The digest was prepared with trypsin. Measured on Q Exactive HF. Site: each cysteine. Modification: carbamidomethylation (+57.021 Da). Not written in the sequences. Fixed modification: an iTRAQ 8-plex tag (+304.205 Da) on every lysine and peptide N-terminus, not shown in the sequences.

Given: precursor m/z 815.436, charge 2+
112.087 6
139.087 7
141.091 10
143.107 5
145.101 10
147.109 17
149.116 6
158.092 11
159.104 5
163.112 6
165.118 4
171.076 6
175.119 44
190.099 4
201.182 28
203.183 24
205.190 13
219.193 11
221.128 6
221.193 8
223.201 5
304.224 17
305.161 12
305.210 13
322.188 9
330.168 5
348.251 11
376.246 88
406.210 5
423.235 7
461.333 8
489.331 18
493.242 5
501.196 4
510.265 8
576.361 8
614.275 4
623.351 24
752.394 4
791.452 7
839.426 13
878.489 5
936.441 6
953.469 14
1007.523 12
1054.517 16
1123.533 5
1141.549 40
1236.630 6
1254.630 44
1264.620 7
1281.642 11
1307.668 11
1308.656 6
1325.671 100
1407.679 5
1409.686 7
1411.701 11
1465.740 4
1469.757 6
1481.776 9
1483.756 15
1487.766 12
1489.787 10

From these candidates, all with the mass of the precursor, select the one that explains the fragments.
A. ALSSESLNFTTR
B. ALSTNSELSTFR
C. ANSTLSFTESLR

Result: B, ALSTNSELSTFR.

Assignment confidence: 99%
Marked peaks: 112.087 (Imm-R-NH3) | 158.092 (y1-NH3) | 175.119 (y1) | 305.161 (y2-NH3) | 305.210 (intact tag) | 322.188 (y2) | 330.168 (int. SEL) | 348.251 (a1) | 376.246 (b1) | 406.210 (y3-NH3) | 423.235 (y3) | 489.331 (b2) | 493.242 (y4-NH3) | 510.265 (y4) | 576.361 (b3) | 623.351 (y5) | 752.394 (y6) | 791.452 (b5) | 839.426 (y7) | 878.489 (b6) | 936.441 (y8-NH3) | 953.469 (y8) | 1007.523 (b7) | 1054.517 (y9) | 1123.533 (y10-H2O) | 1141.549 (y10) | 1236.630 (y11-H2O) | 1254.630 (y11)